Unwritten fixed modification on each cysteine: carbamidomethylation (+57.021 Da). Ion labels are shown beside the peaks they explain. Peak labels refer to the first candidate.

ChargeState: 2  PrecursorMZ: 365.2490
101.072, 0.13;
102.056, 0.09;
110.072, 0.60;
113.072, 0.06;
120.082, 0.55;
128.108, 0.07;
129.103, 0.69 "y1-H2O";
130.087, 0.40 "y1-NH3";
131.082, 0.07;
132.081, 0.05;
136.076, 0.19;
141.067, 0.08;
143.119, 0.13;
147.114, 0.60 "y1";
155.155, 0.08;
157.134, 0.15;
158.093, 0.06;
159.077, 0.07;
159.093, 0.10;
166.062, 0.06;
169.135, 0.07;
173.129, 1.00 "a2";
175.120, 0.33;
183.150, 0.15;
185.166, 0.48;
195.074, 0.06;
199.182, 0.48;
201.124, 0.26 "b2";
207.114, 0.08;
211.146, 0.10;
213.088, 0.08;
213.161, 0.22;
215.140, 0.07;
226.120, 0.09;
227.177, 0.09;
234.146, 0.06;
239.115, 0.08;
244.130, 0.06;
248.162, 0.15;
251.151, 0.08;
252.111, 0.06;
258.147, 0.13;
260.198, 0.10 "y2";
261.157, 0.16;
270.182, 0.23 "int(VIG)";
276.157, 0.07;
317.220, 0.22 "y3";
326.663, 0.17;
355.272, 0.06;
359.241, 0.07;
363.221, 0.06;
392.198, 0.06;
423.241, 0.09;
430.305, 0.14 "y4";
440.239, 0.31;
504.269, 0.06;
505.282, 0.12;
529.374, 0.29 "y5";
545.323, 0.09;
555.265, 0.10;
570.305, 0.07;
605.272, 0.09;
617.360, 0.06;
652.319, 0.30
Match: TVVIGIK
Confidence: 99%
Mods: none
Precursor mass error: +5.2 ppm
Matched intensity: 35%
Bond coverage: 5 of 6
From protein: Putative lipase ATG15 (ATG15, Q5A4N0)
Protein's organism: Candida albicans
Order not shown by the fragments: T1-V2

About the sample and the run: Sample from Candida albicans. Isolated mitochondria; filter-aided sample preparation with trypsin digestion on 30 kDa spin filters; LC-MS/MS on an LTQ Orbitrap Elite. The protease used was trypsin. Which instrument and fragmentation? LTQ Orbitrap Elite and HCD.